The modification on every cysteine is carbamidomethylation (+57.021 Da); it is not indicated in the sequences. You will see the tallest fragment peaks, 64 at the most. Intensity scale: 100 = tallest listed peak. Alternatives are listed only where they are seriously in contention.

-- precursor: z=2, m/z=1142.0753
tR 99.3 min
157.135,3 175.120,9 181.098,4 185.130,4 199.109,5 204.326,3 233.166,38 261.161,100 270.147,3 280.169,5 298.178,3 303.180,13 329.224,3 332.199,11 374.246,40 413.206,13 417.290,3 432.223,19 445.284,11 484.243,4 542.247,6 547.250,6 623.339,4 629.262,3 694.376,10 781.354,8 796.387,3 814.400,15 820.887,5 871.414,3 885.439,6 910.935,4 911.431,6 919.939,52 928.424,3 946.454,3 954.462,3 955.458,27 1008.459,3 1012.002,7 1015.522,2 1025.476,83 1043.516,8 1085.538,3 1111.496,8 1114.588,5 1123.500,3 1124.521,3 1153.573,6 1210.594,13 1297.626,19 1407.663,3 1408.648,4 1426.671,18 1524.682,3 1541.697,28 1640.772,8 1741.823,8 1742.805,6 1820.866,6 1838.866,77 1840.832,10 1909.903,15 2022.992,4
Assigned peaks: 157.135 (int. IA-CO) | 175.120 (y1) | 181.098 (int. PT-H2O) | 185.130 (int. IA) | 199.109 (int. PT) | 233.166 (a2) | 261.161 (b2) | 270.147 (int. APT) | 280.169 (int. PTV-H2O) | 298.178 (int. PTV) | 303.180 (y2) | 332.199 (int. FIA) | 374.246 (b3) | 413.206 (int. PTVD) | 417.290 (a4) | 432.223 (y3) | 445.284 (b4) | 542.247 (int. PTVDE) | 547.250 (y4) | 781.354 (y6) | 820.887 (y14 2+) | 871.414 (y15 2+) | 910.935 (y16-H2O 2+) | 911.431 (y16-NH3 2+) | 919.939 (y16 2+) | 928.424 (y7) | 946.454 (y17-H2O 2+) | 955.458 (y17 2+) | 1008.459 (y8-NH3) | 1012.002 (y18 2+) | 1025.476 (y8) | 1085.538 (y19 2+) | 1153.573 (y9) | 1210.594 (y10) | 1297.626 (y11) | 1408.648 (y12-H2O) | 1426.671 (y12) | 1524.682 (y13-NH3) | 1541.697 (y13) | 1640.772 (y14) | 1741.823 (y15) | 1820.866 (y16-H2O) | 1838.866 (y16) | 1909.903 (y17) | 2022.992 (y18)
Assignment: IFIAPTVDESGKPFSFDEQR (0.99)
Calculated monoisotopic mass: 2282.1219 Da
Precursor error: +6.2 ppm
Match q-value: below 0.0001
Neutral mass: 2282.136 Da

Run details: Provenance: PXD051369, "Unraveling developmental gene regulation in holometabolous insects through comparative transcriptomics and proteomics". Taxonomy: Bombyx mori. Digestion: trypsin. MS2 spectra: HCD, acquired on Orbitrap Exploris 480.